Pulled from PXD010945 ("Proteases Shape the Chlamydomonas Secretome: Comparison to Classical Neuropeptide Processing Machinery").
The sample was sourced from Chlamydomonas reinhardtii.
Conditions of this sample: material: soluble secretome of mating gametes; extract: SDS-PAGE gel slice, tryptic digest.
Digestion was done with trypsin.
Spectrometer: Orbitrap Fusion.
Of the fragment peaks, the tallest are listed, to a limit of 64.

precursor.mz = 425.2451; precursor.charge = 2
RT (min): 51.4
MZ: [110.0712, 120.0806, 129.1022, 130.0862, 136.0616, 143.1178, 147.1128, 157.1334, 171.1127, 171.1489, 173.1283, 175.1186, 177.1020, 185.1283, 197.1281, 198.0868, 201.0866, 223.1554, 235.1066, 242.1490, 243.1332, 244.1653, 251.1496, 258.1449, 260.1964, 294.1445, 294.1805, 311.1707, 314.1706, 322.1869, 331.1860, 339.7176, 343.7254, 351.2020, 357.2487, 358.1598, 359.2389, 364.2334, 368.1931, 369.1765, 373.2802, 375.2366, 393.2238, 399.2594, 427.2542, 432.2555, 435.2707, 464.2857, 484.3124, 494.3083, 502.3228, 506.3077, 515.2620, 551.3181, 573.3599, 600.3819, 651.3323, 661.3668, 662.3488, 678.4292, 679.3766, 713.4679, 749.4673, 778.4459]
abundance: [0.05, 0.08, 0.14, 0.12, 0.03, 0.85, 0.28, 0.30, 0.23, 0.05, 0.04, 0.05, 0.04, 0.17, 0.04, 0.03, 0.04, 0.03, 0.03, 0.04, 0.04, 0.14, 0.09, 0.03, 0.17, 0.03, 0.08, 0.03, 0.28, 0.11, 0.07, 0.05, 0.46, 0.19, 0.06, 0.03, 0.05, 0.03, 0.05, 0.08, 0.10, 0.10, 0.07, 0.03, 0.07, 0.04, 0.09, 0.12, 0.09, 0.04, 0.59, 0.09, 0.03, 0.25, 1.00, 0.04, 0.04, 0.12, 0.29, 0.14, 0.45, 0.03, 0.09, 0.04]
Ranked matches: {"AVQSLGFK": "high"}
Mods: none | Molecular formula: C39H64N10O11 | Precursor error: +0.1 ppm | Matched intensity: 40% | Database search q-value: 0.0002 | Species: Chlamydomonas reinhardtii | Residues whose order the peaks leave open: none
Ion assignments: F immonium 120.08, y1-H2O 129.10, y1-NH3 130.09, a2 143.12, y1 147.11, b2 171.11, int SLG 258.14, y2 294.18, y6-H2O²⁺ 331.19, y3 351.20, b4-H2O 368.19, b4-NH3 369.18, y4 464.29, y5 551.32, y6-H2O 661.37, y6-NH3 662.35, y6 679.38, y7 778.45